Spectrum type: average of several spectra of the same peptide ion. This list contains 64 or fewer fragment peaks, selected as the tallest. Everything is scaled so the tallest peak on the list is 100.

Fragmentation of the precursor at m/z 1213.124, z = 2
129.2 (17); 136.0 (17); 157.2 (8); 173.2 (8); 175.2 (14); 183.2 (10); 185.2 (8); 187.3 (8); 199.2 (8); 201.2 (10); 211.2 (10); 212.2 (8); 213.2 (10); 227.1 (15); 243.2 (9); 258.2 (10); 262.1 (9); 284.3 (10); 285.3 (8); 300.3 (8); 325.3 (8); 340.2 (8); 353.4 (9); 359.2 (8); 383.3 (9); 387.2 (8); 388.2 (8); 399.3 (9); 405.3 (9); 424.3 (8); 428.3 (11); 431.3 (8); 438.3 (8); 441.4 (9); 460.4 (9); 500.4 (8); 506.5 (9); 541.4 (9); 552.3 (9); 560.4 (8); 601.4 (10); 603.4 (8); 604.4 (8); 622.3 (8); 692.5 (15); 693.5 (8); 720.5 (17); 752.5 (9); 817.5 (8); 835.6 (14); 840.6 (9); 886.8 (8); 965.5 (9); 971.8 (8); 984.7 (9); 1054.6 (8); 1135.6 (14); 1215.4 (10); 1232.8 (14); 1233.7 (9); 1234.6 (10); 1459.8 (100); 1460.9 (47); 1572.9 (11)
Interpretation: QEFFSLTIPQVGGGEDIFATIR - confident
Mods: none | Elemental formula: C111H169N27O34 | Theoretical neutral mass: 2424.2325 Da | Intensity explained: 42% | Bonds covered: 12 of 21
Annotation:
129.2 (17) ?; 136.0 (17) ?; 157.2 (8) y1-H2O; 173.2 (8) ?; 175.2 (14) y1; 183.2 (10) ?; 185.2 (8) ?; 187.3 (8) ?; 199.2 (8) ?; 201.2 (10) ?; 211.2 (10) ?; 212.2 (8) ?; 213.2 (10) ?; 227.1 (15) ?; 243.2 (9) ?; 258.2 (10) b2; 262.1 (9) ?; 284.3 (10) ?; 285.3 (8) ?; 300.3 (8) ?; 325.3 (8) ?; 340.2 (8) ?; 353.4 (9) ?; 359.2 (8) ?; 383.3 (9) ?; 387.2 (8) b3-H2O; 388.2 (8) b3-NH3; 399.3 (9) ?; 405.3 (9) b3; 424.3 (8) ?; 428.3 (11) ?; 431.3 (8) ?; 438.3 (8) ?; 441.4 (9) ?; 460.4 (9) y4; 500.4 (8) ?; 506.5 (9) ?; 541.4 (9) ?; 552.3 (9) b4; 560.4 (8) ?; 601.4 (10) ?; 603.4 (8) ?; 604.4 (8) ?; 622.3 (8) b5-NH3; 692.5 (15) ?; 693.5 (8) ?; 720.5 (17) y6; 752.5 (9) b6; 817.5 (8) y7-H2O; 835.6 (14) y7; 840.6 (9) ?; 886.8 (8) ?; 965.5 (9) ?; 971.8 (8) ?; 984.7 (9) ?; 1054.6 (8) ?; 1135.6 (14) y11; 1215.4 (10) ?; 1232.8 (14) ?; 1233.7 (9) ?; 1234.6 (10) y12; 1459.8 (100) y14; 1460.9 (47) y14 13C; 1572.9 (11) y15

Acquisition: organism=Zea mays. The experiment used HCD for fragmentation. Fragment tolerance: 0.5 m/z.